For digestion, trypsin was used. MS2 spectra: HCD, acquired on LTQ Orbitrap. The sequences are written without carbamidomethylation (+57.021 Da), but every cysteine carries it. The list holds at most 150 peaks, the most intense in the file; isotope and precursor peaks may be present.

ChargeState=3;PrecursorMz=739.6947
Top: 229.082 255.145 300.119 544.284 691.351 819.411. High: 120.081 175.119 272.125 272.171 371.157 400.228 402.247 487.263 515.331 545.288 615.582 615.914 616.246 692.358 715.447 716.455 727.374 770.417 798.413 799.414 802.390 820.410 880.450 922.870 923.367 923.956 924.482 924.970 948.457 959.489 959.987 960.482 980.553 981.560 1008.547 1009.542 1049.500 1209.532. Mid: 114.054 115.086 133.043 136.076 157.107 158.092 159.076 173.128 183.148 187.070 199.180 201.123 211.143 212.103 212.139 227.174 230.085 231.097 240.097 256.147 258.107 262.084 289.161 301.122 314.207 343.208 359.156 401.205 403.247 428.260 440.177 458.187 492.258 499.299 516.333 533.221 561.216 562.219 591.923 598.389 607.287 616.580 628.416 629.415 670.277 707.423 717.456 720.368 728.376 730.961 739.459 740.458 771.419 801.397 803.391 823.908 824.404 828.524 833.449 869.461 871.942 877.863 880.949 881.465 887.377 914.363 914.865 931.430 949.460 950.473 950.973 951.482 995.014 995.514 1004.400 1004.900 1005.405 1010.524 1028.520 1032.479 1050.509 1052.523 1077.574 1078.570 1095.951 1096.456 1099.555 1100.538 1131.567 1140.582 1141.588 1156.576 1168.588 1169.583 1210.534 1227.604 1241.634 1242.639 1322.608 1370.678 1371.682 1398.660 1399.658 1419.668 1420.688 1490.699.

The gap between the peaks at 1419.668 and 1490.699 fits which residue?
Between the peaks lies a gap of 71.031, matching alanine (A), for which the residue mass is 71.037.

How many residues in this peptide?
It has 21 residues.

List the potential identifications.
{"(+42.01)-ADAASLRAPLCTEQFGSGAPR": "almost certain"}

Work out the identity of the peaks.
175.12  y1 +R
272.17  y2 +P
343.21  y3 +A
400.23  y4 +G
487.26  y5 +S
544.28  y6 +G
691.35  y7 +F
819.41  y8 +Q
948.46  y9 +E
1049.50  y10 +T
1209.53  y11 +C
1322.61  y12 +L
1419.67  y13 +P
1490.70  y14 +A
823.91  y15^2 +R
880.45  y16^2 +L
923.96  y17^2 +S
959.49  y18^2 +A
1052.52  y20^2 +DA
114.05  b1 +(+42.01)-A
229.08  b2 +D
300.12  b3 +A
371.16  b4 +A
458.19  b5 +S
727.37  b7 +LR
798.41  b8 +A
1008.55  b10 +PL
1168.59  b11 +C
1398.66  b13 +TE
157.11  y1-H2O
158.09  y1-NH3
255.15  y2-NH3
801.40  y8-H2O
802.39  y8-NH3
401.21  y8-H2O^2
931.43  y9-NH3
1032.48  y10-NH3
871.94  y16-NH3^2
440.18  b5-H2O
272.13  a3
770.42  a8
980.55  a10
1140.58  a11
1370.68  a13
159.08  AS internal
173.13  SL-CO internal
183.15  PL-CO internal
187.07  DA internal
201.12  SL internal
211.14  PL internal
231.10  TE internal
240.10  EQ-H2O internal
258.11  EQ internal
262.08  CT internal
359.16  TEQ internal
428.26  ASLR internal
120.08  imm F
133.04  imm C(cam)
230.09  b2 M+1
256.15  y2-NH3 M+1
301.12  b3 M+1
545.29  y6 M+1
692.36  y7 M+1
728.38  b7 M+1
771.42  a8 M+1
799.41  b8 M+1
803.39  y8-NH3 M+1
820.41  y8 M+1
824.40  y15^2 M+1
880.95  y16^2 M+1
949.46  y9 M+1
959.99  y18^2 M+1
960.48  y18^2 M+2
981.56  a10 M+1
1009.54  b10 M+1
1050.51  y10 M+1
1141.59  a11 M+1
1169.58  b11 M+1
1210.53  y11 M+1
1371.68  a13 M+1
1399.66  b13 M+1

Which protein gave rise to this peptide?
RUS family member 1 (Rusf1, Q91W34), residues 2 to 22.

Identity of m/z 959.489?
The m/z 959.489 peak is y18^2, meaning the last 18 residues (ASLRAPLCTEQFGSGAPR), charge 2+.

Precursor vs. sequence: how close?
By calculation the m/z is 739.6954, which means an error of -1.0 ppm.

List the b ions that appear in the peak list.
b1, b2, b3, b4, b5, b7, b8, b10, b11 and b13.